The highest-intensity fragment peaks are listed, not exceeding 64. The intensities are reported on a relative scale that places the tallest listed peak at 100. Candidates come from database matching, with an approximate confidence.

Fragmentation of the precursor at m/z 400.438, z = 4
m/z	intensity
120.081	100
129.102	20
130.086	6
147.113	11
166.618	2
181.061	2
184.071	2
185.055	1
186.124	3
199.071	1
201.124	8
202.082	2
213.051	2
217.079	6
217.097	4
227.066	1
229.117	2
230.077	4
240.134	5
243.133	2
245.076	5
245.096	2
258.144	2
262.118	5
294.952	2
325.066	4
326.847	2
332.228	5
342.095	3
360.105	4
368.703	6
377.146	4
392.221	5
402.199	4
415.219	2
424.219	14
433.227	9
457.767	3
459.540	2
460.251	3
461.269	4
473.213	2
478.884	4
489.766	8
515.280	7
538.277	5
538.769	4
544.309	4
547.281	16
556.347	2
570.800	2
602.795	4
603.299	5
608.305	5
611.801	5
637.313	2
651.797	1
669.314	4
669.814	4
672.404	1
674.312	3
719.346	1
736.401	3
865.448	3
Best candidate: FNDEDIEKM(ox)EGKK (confidence 99%)
PTMs: oxidation on M9
Chemical formula: C67H107N17O26S
Calculated monoisotopic mass: 1597.7294 Da
Order taken from the database: F1-N2, G11-K12
Annotation: immonium F = 120.081, y1-H2O = 129.102, y9++ = 547.281, y7-H2O++ = 424.219, y1 = 147.113, y7++ = 433.227, int DI-CO = 201.124, y8++ = 489.766, y9-CH4SO++ = 515.280, y1-NH3 = 130.086, y6++ = 368.703, y5 = 608.305, int DE = 245.076, b2 = 262.118, y10-H2O++ isotope = 603.299, y10++ = 611.801, y3 = 332.228, int EK-H2O = 240.134, y9-H2O++ = 538.277, b3 = 377.146, y4 = 461.269, y11++ isotope = 669.814, y5-CH4SO = 544.309, y10-H2O++ = 602.795, y11++ = 669.314, int DED = 360.105, int ND = 230.077, y9-NH3++ = 538.769, y6 = 736.401, y7 = 865.448, y8-CH4SO++ = 457.767, int GK = 186.124, int DED-H2O = 342.095, y11-CH4SO++ = 637.313, y3++ = 166.618, int EK = 258.144, int DI = 229.117, int ND-CO = 202.082, y8+++ = 326.847, int IE = 243.133, y6-CH4SO = 672.404, int DE-H2O = 227.066

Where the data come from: The sample was taken from Homo sapiens. enzyme=trypsin. Dissociation method: HCD.